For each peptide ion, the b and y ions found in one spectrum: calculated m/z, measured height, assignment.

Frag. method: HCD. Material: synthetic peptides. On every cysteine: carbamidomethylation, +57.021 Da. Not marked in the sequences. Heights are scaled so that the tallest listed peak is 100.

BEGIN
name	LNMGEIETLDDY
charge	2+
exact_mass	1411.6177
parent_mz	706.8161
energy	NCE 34
ProductMz,I,assignment
182.081,100,y1
228.134,47,b2
297.108,52,y2
359.175,13,b3
412.135,10,y3
525.219,7,y4
545.239,27,b5
626.267,5,y5
658.323,6,b6
787.365,6,b7
888.413,6,b8
END

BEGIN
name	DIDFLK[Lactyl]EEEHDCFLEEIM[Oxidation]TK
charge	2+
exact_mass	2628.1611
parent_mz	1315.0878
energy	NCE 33
ProductMz,I,assignment
229.118,60,b2
344.145,100,b3
395.196,28,y3
491.214,32,b4
END

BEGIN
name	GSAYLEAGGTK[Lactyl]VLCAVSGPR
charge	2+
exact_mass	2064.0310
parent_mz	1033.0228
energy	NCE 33
ProductMz,I,assignment
175.119,20,y1
216.098,27,b3
272.172,13,y2
329.193,16,y3
379.161,28,b4
416.225,53,y4
492.245,11,b5
515.294,15,y5
586.331,37,y6
692.325,6,b7
775.880,9,b15++
806.368,7,b9
1316.699,56,y12
1373.721,100,y13
END

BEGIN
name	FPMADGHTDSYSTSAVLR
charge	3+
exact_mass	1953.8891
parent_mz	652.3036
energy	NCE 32
ProductMz,I,assignment
175.119,100,y1
245.128,47,b2
288.203,19,y2
323.698,14,y6++
367.214,6,y7++
378.660,2,b7++
387.271,17,y3
458.309,31,y4
486.698,5,b9++
530.214,13,b10++
545.341,61,y5
600.299,2,y11++
611.745,6,b11++
619.254,22,b6
646.388,39,y6
668.828,12,y12++
733.420,84,y7
790.371,61,y15++
855.891,61,y16++
896.484,21,y8
904.418,20,y17++
972.388,1,b9
983.516,13,y9
1059.420,4,b10
1098.543,25,y10
1199.590,18,y11
END